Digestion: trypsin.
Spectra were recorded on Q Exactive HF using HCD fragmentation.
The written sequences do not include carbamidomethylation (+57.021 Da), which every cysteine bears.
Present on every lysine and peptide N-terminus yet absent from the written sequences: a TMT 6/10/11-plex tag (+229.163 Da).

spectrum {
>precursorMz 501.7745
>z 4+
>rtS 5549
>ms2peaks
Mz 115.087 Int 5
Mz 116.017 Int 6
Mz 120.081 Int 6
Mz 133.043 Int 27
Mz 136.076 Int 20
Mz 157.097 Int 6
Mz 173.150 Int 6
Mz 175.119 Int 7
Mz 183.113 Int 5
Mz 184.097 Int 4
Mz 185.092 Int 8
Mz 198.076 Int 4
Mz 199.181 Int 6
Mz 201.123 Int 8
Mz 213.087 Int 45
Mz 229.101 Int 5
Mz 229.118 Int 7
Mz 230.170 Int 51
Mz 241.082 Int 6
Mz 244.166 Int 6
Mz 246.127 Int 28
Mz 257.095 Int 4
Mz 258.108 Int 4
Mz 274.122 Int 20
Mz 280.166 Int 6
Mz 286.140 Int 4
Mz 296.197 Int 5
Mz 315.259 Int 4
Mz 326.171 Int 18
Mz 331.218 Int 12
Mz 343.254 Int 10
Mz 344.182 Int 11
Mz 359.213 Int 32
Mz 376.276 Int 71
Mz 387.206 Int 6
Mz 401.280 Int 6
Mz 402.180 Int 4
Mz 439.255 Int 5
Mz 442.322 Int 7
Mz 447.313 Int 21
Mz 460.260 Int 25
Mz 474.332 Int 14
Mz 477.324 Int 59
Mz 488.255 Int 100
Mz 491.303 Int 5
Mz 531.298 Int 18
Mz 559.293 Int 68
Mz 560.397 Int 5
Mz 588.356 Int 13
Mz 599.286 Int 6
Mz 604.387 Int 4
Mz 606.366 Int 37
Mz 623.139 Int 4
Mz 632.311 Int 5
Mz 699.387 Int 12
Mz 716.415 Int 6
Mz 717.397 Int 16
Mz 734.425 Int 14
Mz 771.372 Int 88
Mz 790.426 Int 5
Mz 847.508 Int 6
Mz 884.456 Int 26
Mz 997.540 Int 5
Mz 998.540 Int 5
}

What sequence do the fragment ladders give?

The precursor appears at m/z 501.7745 with charge 4+; its neutral mass is 2003.069 Da.

y ions read from the C-terminal end; the starting point is water plus a proton (19.018):
y1 376.276: +357.258 = K(+229.16)
y2 477.324: +101.048 = T
y3 606.366: +129.042 = E
y4 734.425: +128.059 = Q
y5 847.508: +113.083 = L/I
Final y -> MH+: 1156.57 = a gap that this step does not resolve

b series (read from the N-terminus; start 1.007, a proton):
b1 359.213: +358.206 = E with the terminal +229.16
b2 488.255: +129.042 = E
b3 559.293: +71.038 = A
b5 771.372: +212.079 = perhaps D + P (order unknown)
b6 884.456: +113.084 = L/I
b7 997.540: +113.084 = L/I

b 997.540 plus y 847.508 differs from the neutral mass plus two protons by 160.04 = C(+57.02)

Sequence with mass gaps: EEA<gap 212.079>LLCLQETK. Read L as L or I.

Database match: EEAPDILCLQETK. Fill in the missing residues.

212.079 = PD (calculated 212.080)
The whole peptide comes to 2003.065 Da, against 2003.069 measured.

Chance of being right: 99%
Annotated peaks:
488.255	b2
771.372	b5
376.276	y1
559.293	b3
477.324	y2
230.170	cleaved tag
213.087	internal PD
606.366	y3
359.213	b1
246.127	internal LC-CO
133.043	immonium C(cam)
884.456	b6
460.260	a2
274.122	internal LC
531.298	a3
326.171	internal PDI
717.397	y4-NH3
734.425	y4
588.356	y3-H2O
331.218	a1
201.123	internal DI-CO
185.092	internal PD-CO
229.118	internal DI
716.415	y4-H2O
847.508	y5
599.286	internal PDILC
387.206	internal ILC
998.540	b7 M+1
997.540	b7
439.255	internal PDIL
402.180	internal CLQ
258.108	internal QE